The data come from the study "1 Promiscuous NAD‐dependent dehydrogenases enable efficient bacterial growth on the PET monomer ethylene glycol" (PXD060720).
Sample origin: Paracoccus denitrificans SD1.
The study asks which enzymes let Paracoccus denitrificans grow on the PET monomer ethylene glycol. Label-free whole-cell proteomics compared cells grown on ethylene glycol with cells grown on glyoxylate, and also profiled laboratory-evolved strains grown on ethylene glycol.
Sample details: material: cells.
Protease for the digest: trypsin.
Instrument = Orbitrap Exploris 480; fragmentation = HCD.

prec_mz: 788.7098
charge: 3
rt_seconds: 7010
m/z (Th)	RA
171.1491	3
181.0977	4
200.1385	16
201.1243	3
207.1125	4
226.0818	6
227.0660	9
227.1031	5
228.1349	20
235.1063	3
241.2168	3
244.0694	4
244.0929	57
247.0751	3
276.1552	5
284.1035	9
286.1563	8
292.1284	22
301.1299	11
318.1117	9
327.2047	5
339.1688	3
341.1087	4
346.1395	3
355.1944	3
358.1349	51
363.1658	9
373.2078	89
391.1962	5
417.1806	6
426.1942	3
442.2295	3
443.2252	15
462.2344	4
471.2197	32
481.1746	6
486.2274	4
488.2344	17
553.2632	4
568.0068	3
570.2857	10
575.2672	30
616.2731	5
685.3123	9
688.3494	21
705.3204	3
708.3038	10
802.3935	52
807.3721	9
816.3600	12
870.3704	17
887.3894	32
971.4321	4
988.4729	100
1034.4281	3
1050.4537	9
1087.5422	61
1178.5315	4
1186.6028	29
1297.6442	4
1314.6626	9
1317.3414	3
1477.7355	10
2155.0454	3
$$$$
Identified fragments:
- y2 +EK, 276.1552
- y3 +P, 373.2078
- y4 +D, 488.2344
- y5 +S, 575.2672
- y6 +I, 688.3494
- y7 +N, 802.3935
- y8 +W, 988.4729
- y9 +V, 1087.5422
- y10 +V, 1186.6028
- y11 +Q, 1314.6626
- y12 +Y, 1477.7355
- b2 +DQ, 244.0929
- b3 +N, 358.1349
- b4 +I, 471.2197
- b5 +V, 570.2857
- b6 +D, 685.3123
- b7 +M, 816.3600
- b8 +A, 887.3894
- b9 +Y, 1050.4537
- y3-H2O, 355.1944
- y8-NH3 2+, 486.2274
- y11-NH3, 1297.6442
- b2-H2O, 226.0818
- b2-NH3, 227.0660
- b3-NH3, 341.1087
- b5-NH3, 553.2632
- b8-NH3, 870.3704
- a4, 443.2252
- internal-NI-CO, 200.1385
- internal-IS, 201.1243
- internal-AY-CO, 207.1125
- internal-PE, 227.1031
- internal-NI, 228.1349
- internal-AY, 235.1063
- internal-DM, 247.0751
- internal-VW, 286.1563
- internal-YQ, 292.1284
- internal-WN, 301.1299
- internal-DMA, 318.1117
- internal-NIV, 327.2047
- internal-AYQ, 363.1658
- internal-YQV, 391.1962
- internal-VDMA, 417.1806
- internal-NIVD, 442.2295
- internal-AYQV, 462.2344
- internal-DMAY, 481.1746
Putative peptide: DQNIVDMAYQVVWNISDPEK
P(correct): 99%
Modified residues: none
Formula: C104H158N26O35S
Share of listed intensity explained: 91%
From protein: Protein HflK (Pden_3670, A1B893)
Position in protein: 177-196
Species: Paracoccus denitrificans
Precursor neutral mass: 2363.108 Da
Order not fixed by the main ion series: D1-Q2, E19-K20